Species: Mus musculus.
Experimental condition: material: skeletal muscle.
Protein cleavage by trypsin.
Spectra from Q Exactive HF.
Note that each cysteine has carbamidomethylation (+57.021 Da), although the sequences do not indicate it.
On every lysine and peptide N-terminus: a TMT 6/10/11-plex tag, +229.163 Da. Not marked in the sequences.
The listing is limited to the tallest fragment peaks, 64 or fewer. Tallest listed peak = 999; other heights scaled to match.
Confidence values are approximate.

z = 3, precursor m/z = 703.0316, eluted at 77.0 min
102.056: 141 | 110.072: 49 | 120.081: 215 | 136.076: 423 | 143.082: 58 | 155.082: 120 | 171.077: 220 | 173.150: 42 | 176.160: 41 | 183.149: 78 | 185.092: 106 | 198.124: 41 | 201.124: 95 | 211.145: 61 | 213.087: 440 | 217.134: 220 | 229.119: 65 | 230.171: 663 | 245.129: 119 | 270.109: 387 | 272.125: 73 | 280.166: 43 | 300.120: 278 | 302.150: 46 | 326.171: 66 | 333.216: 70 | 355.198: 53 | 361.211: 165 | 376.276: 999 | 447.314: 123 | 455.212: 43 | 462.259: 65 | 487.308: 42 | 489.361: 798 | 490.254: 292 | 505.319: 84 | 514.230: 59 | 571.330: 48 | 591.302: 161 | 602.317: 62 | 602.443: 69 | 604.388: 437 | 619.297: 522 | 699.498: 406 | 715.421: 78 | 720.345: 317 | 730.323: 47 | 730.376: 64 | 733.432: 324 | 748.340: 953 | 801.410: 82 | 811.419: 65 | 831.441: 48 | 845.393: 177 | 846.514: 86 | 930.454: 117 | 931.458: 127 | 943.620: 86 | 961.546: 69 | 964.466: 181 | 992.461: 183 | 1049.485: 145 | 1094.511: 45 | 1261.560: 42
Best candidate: MEEEPFGPDLEDLK
How sure: 0.99
Mods: only the fixed ones; Chemical formula: C88[13C]8H149N17[15N]2O31S; Error: +6.3 ppm; Matched intensity: 75%; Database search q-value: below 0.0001; From protein: Dystrophin (Dmd, P11531); Position in protein: 476-489; Taxon: Mus musculus; Measured neutral mass: 2106.073 Da; Order not fixed by the main ion series: none
Peak labels:
m/z 376.276: y1
m/z 748.340: b4
m/z 489.361: y2
m/z 230.171: intact tag
m/z 619.297: b3
m/z 213.087: internal PD
m/z 604.388: y3
m/z 270.109: internal GPD
m/z 733.432: y4
m/z 720.345: a4
m/z 490.254: b2
m/z 217.134: internal PF-CO
m/z 120.081: immonium F
m/z 992.461: b6
m/z 964.466: a6
m/z 845.393: b5
m/z 361.211: b1
m/z 591.302: a3
m/z 1049.485: b7
m/z 102.056: immonium E
m/z 155.082: internal GP
m/z 245.129: internal PF
m/z 185.092: internal PD-CO
m/z 201.124: internal DL-CO
m/z 846.514: y5
m/z 715.421: y4-H2O
m/z 333.216: a1
m/z 961.546: y6
m/z 326.171: internal PDL
m/z 229.119: internal DL
m/z 462.259: a2
m/z 514.230: internal PFGPD
m/z 730.323: b4-H2O
m/z 302.150: internal PFG
m/z 455.212: internal PDLE
m/z 1261.560: b9